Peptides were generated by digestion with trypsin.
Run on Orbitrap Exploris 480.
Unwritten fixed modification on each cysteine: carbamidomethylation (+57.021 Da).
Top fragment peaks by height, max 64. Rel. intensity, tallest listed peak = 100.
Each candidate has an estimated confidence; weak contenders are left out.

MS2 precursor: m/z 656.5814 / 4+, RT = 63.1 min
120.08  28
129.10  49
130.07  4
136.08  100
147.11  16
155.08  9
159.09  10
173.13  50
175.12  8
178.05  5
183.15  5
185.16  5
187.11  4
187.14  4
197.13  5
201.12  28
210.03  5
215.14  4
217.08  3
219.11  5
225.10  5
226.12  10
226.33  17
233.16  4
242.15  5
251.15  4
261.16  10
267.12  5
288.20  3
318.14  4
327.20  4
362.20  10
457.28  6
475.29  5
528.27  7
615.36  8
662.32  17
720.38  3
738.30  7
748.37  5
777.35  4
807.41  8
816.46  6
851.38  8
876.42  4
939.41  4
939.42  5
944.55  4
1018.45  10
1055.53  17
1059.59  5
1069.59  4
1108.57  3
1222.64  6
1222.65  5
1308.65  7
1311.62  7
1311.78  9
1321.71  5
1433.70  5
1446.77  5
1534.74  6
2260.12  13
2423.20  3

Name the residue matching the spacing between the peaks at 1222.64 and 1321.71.
Delta = 99.07; match: valine (V) (residue mass 99.07).

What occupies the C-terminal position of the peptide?
Lysine [K].

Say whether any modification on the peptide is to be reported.
The answer is no.

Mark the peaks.
129.10 [y1-H2O], 136.08 [imm(Y)], 147.11 [y1], 155.08 [internal PG], 173.13 [a2], 187.14 [internal LT-CO], 197.13 [internal LT-H2O], 201.12 [b2], 215.14 [internal LT], 217.08 [internal TD], 261.16 [y2], 318.14 [internal YPG], 362.20 [y3], 457.28 [y4-H2O], 475.29 [y4], 816.46 [y7], 944.55 [y8], 1222.64 [y10], 1321.71 [y11], 2260.12 [y19], 2423.20 [y20]

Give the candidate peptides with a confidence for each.
#1 SLYPGYKNYTDVYDKNNLLTNK | 99%

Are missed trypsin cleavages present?
Yes; the enzyme missed 2, after K7 and K15.

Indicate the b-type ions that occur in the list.
b2.